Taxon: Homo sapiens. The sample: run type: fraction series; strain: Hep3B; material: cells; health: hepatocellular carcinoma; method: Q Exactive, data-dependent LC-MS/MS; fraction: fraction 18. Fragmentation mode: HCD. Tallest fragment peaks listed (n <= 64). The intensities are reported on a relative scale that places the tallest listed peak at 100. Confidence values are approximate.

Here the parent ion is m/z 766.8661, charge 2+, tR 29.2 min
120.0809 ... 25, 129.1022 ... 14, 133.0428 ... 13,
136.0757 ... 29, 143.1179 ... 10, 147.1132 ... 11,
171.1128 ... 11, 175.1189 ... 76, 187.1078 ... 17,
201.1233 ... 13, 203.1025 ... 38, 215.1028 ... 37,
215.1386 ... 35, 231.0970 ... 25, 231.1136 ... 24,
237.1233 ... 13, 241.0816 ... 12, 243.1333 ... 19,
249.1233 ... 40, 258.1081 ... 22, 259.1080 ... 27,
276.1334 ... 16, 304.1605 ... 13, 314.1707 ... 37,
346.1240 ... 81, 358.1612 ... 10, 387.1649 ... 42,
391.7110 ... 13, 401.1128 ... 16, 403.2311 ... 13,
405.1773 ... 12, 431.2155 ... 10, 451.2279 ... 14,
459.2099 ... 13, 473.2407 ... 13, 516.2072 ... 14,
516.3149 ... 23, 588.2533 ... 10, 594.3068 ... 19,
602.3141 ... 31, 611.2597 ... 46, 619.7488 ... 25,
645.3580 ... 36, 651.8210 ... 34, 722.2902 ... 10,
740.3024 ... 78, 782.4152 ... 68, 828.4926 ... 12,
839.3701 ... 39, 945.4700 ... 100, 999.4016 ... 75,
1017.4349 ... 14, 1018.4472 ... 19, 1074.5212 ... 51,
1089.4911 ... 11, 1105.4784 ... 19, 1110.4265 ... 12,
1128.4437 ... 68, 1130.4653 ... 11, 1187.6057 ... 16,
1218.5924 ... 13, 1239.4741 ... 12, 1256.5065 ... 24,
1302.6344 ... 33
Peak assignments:
175.1189  y1 +R
403.2311  y3 +LD
516.3149  y4 +L
645.3580  y5 +E
782.4152  y6 +H
391.7110  y6^2+
945.4700  y7 +Y
473.2407  y7^2+
1074.5212  y8 +E
1187.6057  y9 +L
594.3068  y9^2+
1302.6344  y10 +D
651.8210  y10^2+
231.0970  b2 +TE
346.1240  b3 +D
459.2099  b4 +L
588.2533  b5 +E
999.4016  b8-H2O
203.1025  a2
431.2155  a4
215.1386  int(LE-CO)
243.1333  int(LE)
358.1612  int(EDL)
136.0757  imm. Y
Call: TEDLEYHELLDR
Posterior probability: 99%
Alternative assignments: nothing close
Modifications: none
Chemical formula: C66H101N17O25
Calculated mass: 1531.7155 Da
Error: +1.4 ppm
Matched intensity: 48%
Bonds covered: 9 of 11
Species: Homo sapiens
Observed mass: 1531.718 Da